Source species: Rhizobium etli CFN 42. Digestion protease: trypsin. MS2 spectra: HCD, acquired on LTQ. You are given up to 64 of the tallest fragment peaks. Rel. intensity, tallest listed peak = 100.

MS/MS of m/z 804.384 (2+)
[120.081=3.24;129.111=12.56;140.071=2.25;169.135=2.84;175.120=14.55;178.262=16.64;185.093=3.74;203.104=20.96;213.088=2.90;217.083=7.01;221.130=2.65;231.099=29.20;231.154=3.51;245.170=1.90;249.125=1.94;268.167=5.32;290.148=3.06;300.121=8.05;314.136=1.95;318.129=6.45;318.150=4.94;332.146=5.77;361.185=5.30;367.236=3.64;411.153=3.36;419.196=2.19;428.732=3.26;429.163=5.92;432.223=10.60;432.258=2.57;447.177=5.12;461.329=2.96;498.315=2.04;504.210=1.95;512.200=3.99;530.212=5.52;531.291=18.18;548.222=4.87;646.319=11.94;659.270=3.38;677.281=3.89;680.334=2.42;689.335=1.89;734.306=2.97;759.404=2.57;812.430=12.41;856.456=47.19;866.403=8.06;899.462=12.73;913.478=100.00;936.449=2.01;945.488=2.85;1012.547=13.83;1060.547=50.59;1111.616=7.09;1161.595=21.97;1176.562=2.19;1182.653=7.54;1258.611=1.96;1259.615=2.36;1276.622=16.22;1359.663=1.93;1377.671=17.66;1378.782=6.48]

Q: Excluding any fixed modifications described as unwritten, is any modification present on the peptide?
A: No, there is none to report.

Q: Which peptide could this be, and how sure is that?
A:
1) TETDTFGPIDVAADR, 99%

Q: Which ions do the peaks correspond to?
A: 175.120 (y1), 290.148 (y2), 361.185 (y3), 432.223 (y4), 531.291 (y5), 646.319 (y6), 759.404 (y7), 856.456 (y8), 428.732 (y8^2+), 913.478 (y9), 1060.547 (y10), 1161.595 (y11), 1276.622 (y12), 1377.671 (y13), 689.335 (y13^2+), 231.099 (b2), 332.146 (b3), 447.177 (b4), 548.222 (b5), 1258.611 (y12-H2O), 1359.663 (y13-H2O), 680.334 (y13-H2O^2+), 213.088 (b2-H2O), 314.136 (b3-H2O), 429.163 (b4-H2O), 530.212 (b5-H2O), 677.281 (b6-H2O), 734.306 (b7-H2O), 203.104 (a2), 217.083 (internal TD), 221.130 (internal TF-CO), 249.125 (internal TF), 268.167 (internal GPI), 300.121 (internal TDT-H2O), 318.129 (internal TDT), 120.081 (immonium F), 1259.615 (y12-H2O 13C)

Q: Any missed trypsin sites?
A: None.